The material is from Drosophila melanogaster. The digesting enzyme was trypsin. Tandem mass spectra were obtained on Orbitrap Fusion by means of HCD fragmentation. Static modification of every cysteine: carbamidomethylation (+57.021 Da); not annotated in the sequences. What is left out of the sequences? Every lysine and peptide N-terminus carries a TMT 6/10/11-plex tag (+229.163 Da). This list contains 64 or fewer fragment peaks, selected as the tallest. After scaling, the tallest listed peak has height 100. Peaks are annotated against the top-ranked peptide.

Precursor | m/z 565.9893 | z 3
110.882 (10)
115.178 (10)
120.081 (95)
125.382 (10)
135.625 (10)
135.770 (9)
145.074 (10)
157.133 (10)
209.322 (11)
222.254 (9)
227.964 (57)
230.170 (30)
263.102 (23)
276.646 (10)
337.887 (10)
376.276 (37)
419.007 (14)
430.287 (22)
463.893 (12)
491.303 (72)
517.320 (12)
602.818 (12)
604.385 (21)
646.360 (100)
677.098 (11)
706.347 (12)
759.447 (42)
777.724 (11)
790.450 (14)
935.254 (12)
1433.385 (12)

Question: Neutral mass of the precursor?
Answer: It is 1694.946 Da, since (m/z − 1.00728) × 3 gives that value.

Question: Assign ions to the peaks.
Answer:
646.360 → b4
120.081 → imm F
491.303 → y2
759.447 → b5
376.276 → y1
230.170 → whole tag
263.102 → internal FD
430.287 → b2
604.385 → y3
790.450 → y5
517.320 → b3

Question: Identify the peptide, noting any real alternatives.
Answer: SLSELFDALDK
Assignment confidence: high

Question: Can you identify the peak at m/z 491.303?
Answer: The signal at m/z 491.303 corresponds to y2, namely the last 2 residues (DK), charge 1+.

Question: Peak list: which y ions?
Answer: y1, y2, y3 and y5.

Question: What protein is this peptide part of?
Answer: RE51958p (CG6045, Q86NS1), residues 209 to 219 (other genes whose proteins hold it: 1).